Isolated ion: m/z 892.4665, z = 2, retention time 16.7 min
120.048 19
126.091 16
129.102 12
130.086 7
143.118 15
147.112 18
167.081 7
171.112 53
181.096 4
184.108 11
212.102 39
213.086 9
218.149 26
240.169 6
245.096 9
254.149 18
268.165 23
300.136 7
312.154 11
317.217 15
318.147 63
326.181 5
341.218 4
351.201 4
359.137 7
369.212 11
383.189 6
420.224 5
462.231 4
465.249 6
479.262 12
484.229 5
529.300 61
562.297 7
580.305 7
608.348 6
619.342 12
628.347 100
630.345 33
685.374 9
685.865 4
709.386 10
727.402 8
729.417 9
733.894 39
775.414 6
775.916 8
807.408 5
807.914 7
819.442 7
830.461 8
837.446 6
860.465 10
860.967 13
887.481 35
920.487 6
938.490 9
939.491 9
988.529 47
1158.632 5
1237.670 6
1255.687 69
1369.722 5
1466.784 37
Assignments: 126.091 Imm-K(ac)-NH3; 129.102 y1-H2O; 130.086 y1-NH3; 143.118 a2; 147.112 y1; 171.112 b2; 184.108 int(PN-CO); 212.102 int(PN); 213.086 int(PD); 218.149 y2; 240.169 int(PK[Acetyl]-CO); 245.096 int(M[Oxidation]P); 254.149 b3-CH4SO; 268.165 int(PK[Acetyl]); 300.136 b3-H2O; 312.154 int(PDV); 317.217 y3; 318.147 b3; 351.201 b4-CH4SO; 359.137 int(M[Oxidation]PN); 369.212 int(PK[Acetyl]T); 383.189 int(PDVA); 479.262 int(PNPK[Acetyl]); 529.300 y5; 562.297 b6-CH4SO; 580.305 int(PNPK[Acetyl]T); 619.342 y12-H2O^2; 628.347 y12^2; 630.345 y6; 685.374 y13^2; 729.417 y7; 733.894 y14^2; 775.414 y15-CH4SO^2; 775.916 y15-CH4SO^2+i; 807.408 y15^2; 807.914 y15^2+i; 830.461 y8; 860.465 precursor-CH4SO^2; 860.967 precursor-CH4SO^2+i; 887.481 y9; 988.529 y10; 1158.632 y11; 1237.670 y12-H2O; 1255.687 y12; 1369.722 y13; 1466.784 y14
Suggested sequence: GLM[Oxidation]PNPK[Acetyl]TGTVTPDVAK
ID confidence: 99%
Modified residues: oxidation on M3 and acetylation on K7
Formula: C77H130N20O26S
Precursor error: -0.1 ppm
Source protein: Large ribosomal subunit protein uL1 (rplA, P48950)
Residues: 135-151
Species: Streptomyces coelicolor
Precursor neutral mass: 1782.918 Da
Stretches of unproven order: G1-L2, P13-D14

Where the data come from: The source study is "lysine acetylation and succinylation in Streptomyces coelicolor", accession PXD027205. The sample comes from Streptomyces coelicolor. Recorded for this sample: strain: M145; material: mycelium cells; medium: TSB with 50 mM glucose; time: log phase, 2 days. Protease for the digest: trypsin. Instrument used: Q Exactive HF-X. Fragmentation used: HCD.